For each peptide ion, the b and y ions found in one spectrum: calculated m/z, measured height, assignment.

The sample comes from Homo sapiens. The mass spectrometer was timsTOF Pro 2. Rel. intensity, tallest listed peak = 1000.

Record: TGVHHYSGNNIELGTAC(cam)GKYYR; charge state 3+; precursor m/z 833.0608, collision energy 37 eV
```
395.204 622 (b4)
423.700 567 (y6++)
459.219 149 (y7++)
477.215 689 (b9++)
501.246 959 (y3)
509.742 1000 (y8++)
532.263 986 (b5)
534.236 933 (b10++)
538.253 919 (y9++)
590.778 662 (b11++)
594.795 635 (y10++)
629.341 595 (y4)
655.300 392 (b12++)
659.316 392 (y11++)
711.842 743 (b13++)
715.858 622 (y12++)
782.358 135 (b7)
858.412 933 (y15++)
983.460 554 (y17++)
1018.477 297 (y8)
1051.989 676 (y18++)
1075.499 135 (y9)
1188.583 622 (y10)
1309.592 648 (b12)
1317.626 284 (y11)
1422.676 446 (b13)
```

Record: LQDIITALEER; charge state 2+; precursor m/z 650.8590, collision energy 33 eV
```
304.162 283 (y2)
357.177 1000 (b3)
433.204 208 (y3)
470.261 519 (b4)
546.288 490 (y4)
617.325 547 (y5)
718.373 924 (y6)
755.430 453 (b7)
831.457 453 (y7)
944.541 274 (y8)
1059.568 358 (y9)
```

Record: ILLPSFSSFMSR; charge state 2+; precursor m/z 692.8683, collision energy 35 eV
```
227.175 1000 (b2)
627.292 101 (y5)
714.324 459 (y6)
861.392 514 (y7)
948.424 101 (y8)
1045.477 816 (y9)
1158.561 449 (y10)
```

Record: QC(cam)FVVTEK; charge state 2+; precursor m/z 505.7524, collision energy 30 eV
```
377.203 212 (y3)
476.271 1000 (y4)
575.340 577 (y5)
722.408 558 (y6)
882.439 673 (y7)
```

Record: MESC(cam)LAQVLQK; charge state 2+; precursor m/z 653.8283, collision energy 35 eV
```
261.090 663 (b2)
275.171 775 (y2)
388.255 1000 (y3)
686.420 584 (y6)
1046.566 292 (y9)
1175.609 449 (y10)
```

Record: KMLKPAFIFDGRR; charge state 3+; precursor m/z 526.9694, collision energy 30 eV
```
331.220 102 (y2)
373.227 291 (b3)
388.242 178 (y3)
455.748 422 (y7++)
491.267 193 (y8++)
539.793 1000 (y9++)
596.333 44 (b10++)
603.841 185 (y10++)
650.337 149 (y5)
660.383 156 (y11++)
669.412 44 (b6)
725.903 36 (y12++)
763.421 193 (y6)
929.564 40 (b8)
1076.633 84 (b9)
1078.579 84 (y9)
```

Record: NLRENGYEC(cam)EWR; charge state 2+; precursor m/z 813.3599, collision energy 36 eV
```
361.198 377 (y2)
490.241 1000 (y3)
513.278 145 (b4)
627.321 797 (b5)
999.399 652 (y7)
1113.442 1000 (y8)
1265.521 464 (b10)
```

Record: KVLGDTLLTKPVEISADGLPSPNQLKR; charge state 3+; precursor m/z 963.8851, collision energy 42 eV
```
470.272 790 (y8++)
513.303 982 (b5)
526.814 754 (y9++)
555.325 737 (y10++)
727.435 404 (b7)
833.493 790 (b16++)
840.519 193 (b8)
939.537 175 (y8)
976.059 684 (b19++)
1082.110 631 (y20++)
1189.176 719 (y22++)
1394.825 1000 (b13)
1624.865 193 (y15)
```